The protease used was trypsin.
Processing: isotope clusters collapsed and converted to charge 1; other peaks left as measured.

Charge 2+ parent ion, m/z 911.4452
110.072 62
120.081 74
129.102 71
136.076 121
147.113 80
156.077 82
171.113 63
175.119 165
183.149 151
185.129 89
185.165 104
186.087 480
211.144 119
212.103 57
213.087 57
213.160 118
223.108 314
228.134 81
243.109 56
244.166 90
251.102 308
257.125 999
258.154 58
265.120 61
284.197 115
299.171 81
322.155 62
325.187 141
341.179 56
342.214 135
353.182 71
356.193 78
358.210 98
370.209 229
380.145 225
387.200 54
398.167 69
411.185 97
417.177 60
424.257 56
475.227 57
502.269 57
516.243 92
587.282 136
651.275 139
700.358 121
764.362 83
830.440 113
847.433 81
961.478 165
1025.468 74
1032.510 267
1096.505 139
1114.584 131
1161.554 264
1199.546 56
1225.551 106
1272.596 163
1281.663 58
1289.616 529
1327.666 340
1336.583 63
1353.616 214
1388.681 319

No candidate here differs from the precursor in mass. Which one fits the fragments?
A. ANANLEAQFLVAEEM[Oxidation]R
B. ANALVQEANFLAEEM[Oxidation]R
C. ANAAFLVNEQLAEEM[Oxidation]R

B = ANALVQEANFLAEEM[Oxidation]R. In terms of matched b and y ions, the counts are 5 for A, 11 for B and 7 for C.

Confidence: high
Labelled peaks: 175.119 (y1 +R) | 322.155 (y2 +M[Oxidation]) | 651.275 (y5 +AEE) | 764.362 (y6 +L) | 1025.468 (y8 +NF) | 1096.505 (y9 +A) | 1225.551 (y10 +E) | 1353.616 (y11 +Q) | 186.087 (b2 +AN) | 257.125 (b3 +A) | 370.209 (b4 +L) | 258.154 (y2-CH4SO) | 387.200 (y3-CH4SO) | 516.243 (y4-CH4SO) | 587.282 (y5-CH4SO) | 700.358 (y6-CH4SO) | 847.433 (y7-CH4SO) | 961.478 (y8-CH4SO) | 1032.510 (y9-CH4SO) | 1161.554 (y10-CH4SO) | 1289.616 (y11-CH4SO) | 1336.583 (y11-NH3) | 1388.681 (y12-CH4SO) | 353.182 (b4-NH3) | 342.214 (a4) | 284.197 (int ALV) | 299.171 (int NAL) | 120.081 (imm F)